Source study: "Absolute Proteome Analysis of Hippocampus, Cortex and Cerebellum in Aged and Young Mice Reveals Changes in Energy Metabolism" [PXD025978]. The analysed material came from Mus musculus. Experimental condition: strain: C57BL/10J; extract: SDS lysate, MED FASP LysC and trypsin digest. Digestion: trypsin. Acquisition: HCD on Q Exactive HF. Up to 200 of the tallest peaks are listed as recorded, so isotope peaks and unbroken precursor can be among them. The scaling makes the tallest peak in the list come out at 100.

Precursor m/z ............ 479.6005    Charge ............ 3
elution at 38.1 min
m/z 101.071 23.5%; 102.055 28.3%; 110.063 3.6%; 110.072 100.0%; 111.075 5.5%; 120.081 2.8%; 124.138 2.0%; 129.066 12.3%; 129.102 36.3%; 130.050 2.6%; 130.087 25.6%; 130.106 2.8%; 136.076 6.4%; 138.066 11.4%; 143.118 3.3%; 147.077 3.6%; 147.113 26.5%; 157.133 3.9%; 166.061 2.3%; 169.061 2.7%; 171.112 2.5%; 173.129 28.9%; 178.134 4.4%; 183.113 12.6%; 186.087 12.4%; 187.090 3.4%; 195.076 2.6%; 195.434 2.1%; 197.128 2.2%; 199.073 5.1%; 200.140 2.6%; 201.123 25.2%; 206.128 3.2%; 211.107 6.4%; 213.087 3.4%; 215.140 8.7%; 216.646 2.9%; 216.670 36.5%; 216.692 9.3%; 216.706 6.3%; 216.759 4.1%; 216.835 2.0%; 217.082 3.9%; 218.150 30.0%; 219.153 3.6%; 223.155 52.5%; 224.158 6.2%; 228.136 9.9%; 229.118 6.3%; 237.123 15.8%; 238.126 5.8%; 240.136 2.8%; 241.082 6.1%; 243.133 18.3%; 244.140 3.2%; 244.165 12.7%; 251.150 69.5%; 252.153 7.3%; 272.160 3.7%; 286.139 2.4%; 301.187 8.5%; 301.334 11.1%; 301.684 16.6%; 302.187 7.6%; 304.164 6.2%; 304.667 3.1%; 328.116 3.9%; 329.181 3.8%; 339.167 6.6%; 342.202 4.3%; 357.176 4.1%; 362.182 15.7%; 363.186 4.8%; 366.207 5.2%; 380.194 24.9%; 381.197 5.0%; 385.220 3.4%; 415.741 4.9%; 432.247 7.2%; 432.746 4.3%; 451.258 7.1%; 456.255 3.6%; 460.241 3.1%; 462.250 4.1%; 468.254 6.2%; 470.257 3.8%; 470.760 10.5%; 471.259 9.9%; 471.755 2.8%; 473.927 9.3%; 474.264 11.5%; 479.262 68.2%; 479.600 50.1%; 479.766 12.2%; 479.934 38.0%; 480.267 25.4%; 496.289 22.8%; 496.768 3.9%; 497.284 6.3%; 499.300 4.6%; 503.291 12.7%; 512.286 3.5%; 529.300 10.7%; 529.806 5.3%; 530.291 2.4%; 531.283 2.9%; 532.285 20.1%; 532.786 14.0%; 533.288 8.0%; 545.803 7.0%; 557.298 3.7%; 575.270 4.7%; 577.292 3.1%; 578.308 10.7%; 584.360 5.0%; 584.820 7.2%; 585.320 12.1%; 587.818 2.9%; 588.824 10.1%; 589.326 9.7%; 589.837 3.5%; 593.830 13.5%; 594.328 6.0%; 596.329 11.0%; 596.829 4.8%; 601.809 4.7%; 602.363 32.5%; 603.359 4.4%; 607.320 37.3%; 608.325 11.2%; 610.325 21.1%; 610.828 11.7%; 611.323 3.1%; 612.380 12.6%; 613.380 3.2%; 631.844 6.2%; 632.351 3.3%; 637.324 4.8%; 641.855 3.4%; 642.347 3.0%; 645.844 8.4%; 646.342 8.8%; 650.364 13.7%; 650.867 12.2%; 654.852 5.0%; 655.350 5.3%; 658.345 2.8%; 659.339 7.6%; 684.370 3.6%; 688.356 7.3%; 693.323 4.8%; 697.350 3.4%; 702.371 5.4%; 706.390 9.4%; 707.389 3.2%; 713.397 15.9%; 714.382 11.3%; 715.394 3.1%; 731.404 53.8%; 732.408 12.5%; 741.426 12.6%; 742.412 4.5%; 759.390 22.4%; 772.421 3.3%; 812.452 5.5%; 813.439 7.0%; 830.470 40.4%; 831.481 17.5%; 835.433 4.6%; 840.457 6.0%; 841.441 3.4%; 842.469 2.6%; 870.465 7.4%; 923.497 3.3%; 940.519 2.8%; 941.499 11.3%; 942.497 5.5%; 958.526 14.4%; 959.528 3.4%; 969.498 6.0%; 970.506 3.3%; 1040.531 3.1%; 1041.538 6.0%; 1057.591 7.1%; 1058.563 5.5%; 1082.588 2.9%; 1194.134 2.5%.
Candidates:
- HLEVQVEVREAK (very high, 99%)
Modified residues: none; Chemical formula: C62H105N19O20; Calculated monoisotopic mass: 1435.7783 Da; Precursor error: +0.9 ppm; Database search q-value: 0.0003; Taxon: Mus musculus; Precursor neutral mass: 1435.780 Da
Ions assigned:
imm. Q 101.07
imm. E 102.06
imm. H 110.07
imm. H iso1 111.08
y1-H2O 129.10
y1-NH3 130.09
y1-H2O iso1 130.11
y1 147.11
y2-H2O 200.14
y2-NH3 201.12
internal-EV-H2O 211.11
internal-LE-CO 215.14
y2 218.15
y2 iso1 219.15
a2 223.16
a2 iso1 224.16
internal-VQ 228.14
internal-EV 229.12
b4++ 240.14
internal-LE 243.13
b2 251.15
b2 iso1 252.15
y5++ 301.68
y5++ iso1 302.19
b5++ 304.16
b5++ iso1 304.67
y3-H2O 329.18
internal-EVQ-H2O 339.17
internal-LEV 342.20
internal-EVQ 357.18
b3-H2O 362.18
b3-H2O iso1 363.19
y6++ 366.21
b3 380.19
b3 iso1 381.20
internal-EVR 385.22
y7++ 415.74
internal-VREA 456.26
internal-LEVQ 470.26
y8-H2O++ 470.76
y8-H2O++ iso1 471.26
p-NH3+++ 473.93
p-NH3+++ iso1 474.26
p+++ 479.60
p+++ iso1 479.93
p+++ iso2 480.27
y4 503.29
y9++ 529.30
y9++ iso1 529.81
b9++ 545.80
y5-H2O 584.36
y10-H2O++ 584.82
y10-NH3++ 585.32
y10++ 593.83
y10++ iso1 594.33
b10-NH3++ 601.81
y5 602.36
b5 607.32
b5 iso1 608.33
b10++ 610.33
b10++ iso1 610.83
b11-NH3++ 637.32
y11-NH3++ 641.86
b11++ 645.84
b11++ iso1 646.34
y11++ 650.36
y11++ iso1 650.87
b6 706.39
b6 iso1 707.39
y6-H2O 713.40
y6-NH3 714.38
y6 731.40
y6 iso1 732.41
y7-H2O 812.45
y7-NH3 813.44
y7 830.47
y7 iso1 831.48
b7 835.43
y8-H2O 940.52
y8-NH3 941.50
y8-NH3 iso1 942.50
y8 958.53
y8 iso1 959.53
y9 1057.59